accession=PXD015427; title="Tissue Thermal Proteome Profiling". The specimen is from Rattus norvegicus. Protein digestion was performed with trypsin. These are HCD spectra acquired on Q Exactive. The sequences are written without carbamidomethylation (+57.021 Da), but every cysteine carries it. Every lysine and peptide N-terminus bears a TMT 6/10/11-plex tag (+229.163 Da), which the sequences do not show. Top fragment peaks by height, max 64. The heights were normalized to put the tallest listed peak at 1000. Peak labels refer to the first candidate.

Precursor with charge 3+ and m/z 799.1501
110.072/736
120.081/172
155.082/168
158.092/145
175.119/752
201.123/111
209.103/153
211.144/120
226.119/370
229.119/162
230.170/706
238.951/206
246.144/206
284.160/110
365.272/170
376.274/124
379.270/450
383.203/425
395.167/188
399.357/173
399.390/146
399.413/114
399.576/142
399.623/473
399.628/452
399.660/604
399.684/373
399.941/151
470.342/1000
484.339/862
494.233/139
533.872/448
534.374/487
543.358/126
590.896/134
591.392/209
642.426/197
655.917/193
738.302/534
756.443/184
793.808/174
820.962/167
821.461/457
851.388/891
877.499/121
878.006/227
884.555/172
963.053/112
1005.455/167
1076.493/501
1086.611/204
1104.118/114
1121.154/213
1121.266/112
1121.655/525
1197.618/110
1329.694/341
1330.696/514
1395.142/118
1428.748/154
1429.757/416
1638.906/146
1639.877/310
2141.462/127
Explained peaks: 175.12 -> y1 +R; 543.36 -> y5; 642.43 -> y6 +V; 884.56 -> y8 +EL; 1086.61 -> y10 +SD; 1329.69 -> y12 +NE; 1428.75 -> y13 +V; 1638.91 -> y15 +PI; 379.27 -> b3++ +GKL; 484.34 -> b5++ +PI; 533.87 -> b6++ +V; 590.90 -> b7++ +N; 756.44 -> b10++ +ESD; 820.96 -> b11++ +E; 877.50 -> b12++ +L; 158.09 -> y1-NH3; 230.17 -> tag ion; 534.37 -> b6++ M+1; 878.01 -> b12++ M+1; 1330.70 -> y12 M+1
Top candidate: GKLPIVNESDELVAIIAR - very high, 99%
Mods: only the fixed ones
Elemental formula: C102[13C]8H189N25[15N]2O31
Theoretical neutral mass: 2394.4252 Da
Precursor error: +1.4 ppm
Matched intensity: 34%
Bond coverage: 10 of 17
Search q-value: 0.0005
Source protein: Inosine-5'-monophosphate dehydrogenase 2 (Impdh2, E9PU28)
Species: Rattus norvegicus
Precursor neutral mass: 2394.428 Da
Residues whose order the peaks leave open: G1-L3, P4-I5, S9-D10, A14-A17